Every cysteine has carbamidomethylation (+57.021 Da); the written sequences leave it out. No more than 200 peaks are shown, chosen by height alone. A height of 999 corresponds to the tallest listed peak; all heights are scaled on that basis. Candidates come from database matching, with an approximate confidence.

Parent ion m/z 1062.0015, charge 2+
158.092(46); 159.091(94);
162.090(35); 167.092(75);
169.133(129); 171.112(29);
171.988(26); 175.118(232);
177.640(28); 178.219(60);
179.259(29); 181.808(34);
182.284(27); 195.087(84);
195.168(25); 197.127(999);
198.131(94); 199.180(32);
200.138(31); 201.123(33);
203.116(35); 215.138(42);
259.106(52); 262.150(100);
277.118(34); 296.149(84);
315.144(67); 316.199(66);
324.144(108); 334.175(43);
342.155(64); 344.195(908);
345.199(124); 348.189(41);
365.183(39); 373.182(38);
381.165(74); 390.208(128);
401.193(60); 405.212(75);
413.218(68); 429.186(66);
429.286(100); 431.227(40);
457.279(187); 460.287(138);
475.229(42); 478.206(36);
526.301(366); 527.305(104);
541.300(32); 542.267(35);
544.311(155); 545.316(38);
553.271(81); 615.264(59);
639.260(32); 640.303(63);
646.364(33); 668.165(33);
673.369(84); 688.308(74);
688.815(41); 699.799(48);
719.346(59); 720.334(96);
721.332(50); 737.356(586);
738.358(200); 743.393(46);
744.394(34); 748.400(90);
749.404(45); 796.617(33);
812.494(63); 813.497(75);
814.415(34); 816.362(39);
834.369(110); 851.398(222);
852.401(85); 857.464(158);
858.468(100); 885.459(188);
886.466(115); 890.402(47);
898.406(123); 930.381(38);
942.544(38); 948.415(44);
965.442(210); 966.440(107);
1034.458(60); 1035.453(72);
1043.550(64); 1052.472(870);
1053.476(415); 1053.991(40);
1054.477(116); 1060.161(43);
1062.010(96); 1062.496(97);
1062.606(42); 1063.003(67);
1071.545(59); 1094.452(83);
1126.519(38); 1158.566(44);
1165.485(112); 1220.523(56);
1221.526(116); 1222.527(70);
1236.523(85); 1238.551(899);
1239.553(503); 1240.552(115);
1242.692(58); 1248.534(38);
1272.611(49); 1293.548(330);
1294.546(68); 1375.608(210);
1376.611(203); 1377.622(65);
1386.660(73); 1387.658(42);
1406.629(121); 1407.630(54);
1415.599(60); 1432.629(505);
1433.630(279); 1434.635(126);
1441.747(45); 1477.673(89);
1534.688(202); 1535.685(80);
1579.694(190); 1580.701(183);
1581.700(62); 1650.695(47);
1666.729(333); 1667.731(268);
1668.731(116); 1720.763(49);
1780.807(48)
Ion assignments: y1 +R (175.118) | y2 +S (262.150) | y3 +Q (390.208) | y4 +Y (553.271) | y5 +S (640.303) | y6 +P (737.356) | y7 +N (851.398) | y8 +N (965.442) | y9 +S (1052.472) | y10 +W (1238.551) | y11 +H (1375.608) | y11(2+) (688.308) | y12 +G (1432.629) | y13 +F (1579.694) | y14 +S (1666.729) | y15(2+) +L (890.402) | b2 +[Delta:H(2)C(2)]-LG (197.127) | b3 +F (344.195) | b4 +L (457.279) | b5 +S (544.311) | b7 +FG (748.400) | b8 +H (885.459) | b9 +W (1071.545) | b10 +S (1158.566) | b11 +N (1272.611) | b12 +N (1386.660) | y1-NH3 (158.092) | y3-NH3 (373.182) | y6-H2O (719.346) | y6-NH3 (720.334) | y7-NH3 (834.369) | y8-NH3 (948.415) | y9-H2O (1034.458) | y9-NH3 (1035.453) | y10-NH3 (1221.526) | y12-NH3 (1415.599) | b5-H2O (526.301) | b6-H2O (673.369) | a2 (169.133) | a3 (316.199) | a4 (429.286) | a8 (857.464) | prec(2+) (1062.010) | internal GH-CO (167.092) | internal GH (195.087) | internal LS (201.123) | internal HW-CO (296.149) | internal HW (324.144) | internal FGH (342.155) | internal FLS (348.189) | internal GHW (381.165) | internal GFLS (405.212) | internal SFGH (429.186) | imm. W (159.091) | b2+i (198.131) | b3+i (345.199) | b5-H2O+i (527.305) | b5+i (545.316) | y11(2+)+i (688.815) | y6-NH3+i (721.332) | y6+i (738.358) | b7+i (749.404) | y7+i (852.401) | a8+i (858.468) | b8+i (886.466) | y8+i (966.440) | y9+i (1053.476) | y9+2i (1054.477) | y10-NH3+i (1222.527) | y10+i (1239.553) | y10+2i (1240.552) | y11+i (1376.611) | y11+2i (1377.622) | b12+i (1387.658) | y12+i (1433.630) | y12+2i (1434.635) | y13+i (1580.701) | y13+2i (1581.700) | y14+i (1667.731) | y14+2i (1668.731)
Matches:
1) [Delta:H(2)C(2)]-LGFLSFGHWSNNPSYQSR	strong
Modified residues: an acetaldehyde adduct on the N-terminus | Mass error: -6.4 ppm | Protein: Luciferase family protein (Fjoh_3196, A5FF09) | Species: Flavobacterium johnsoniae | Precursor neutral mass: 2121.988 Da | Order not fixed by the main ion series: L1-G2

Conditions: The biological source of the sample is Flavobacterium johnsoniae UW101. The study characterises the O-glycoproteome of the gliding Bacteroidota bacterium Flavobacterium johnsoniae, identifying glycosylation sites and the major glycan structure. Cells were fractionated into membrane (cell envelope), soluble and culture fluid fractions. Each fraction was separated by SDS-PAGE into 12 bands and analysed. The sample: strain: UW101; material: soluble fraction; extract: SDS-PAGE gel bands, trypsin digest. Proteolysis was carried out with trypsin. MS used: Orbitrap Fusion Lumos.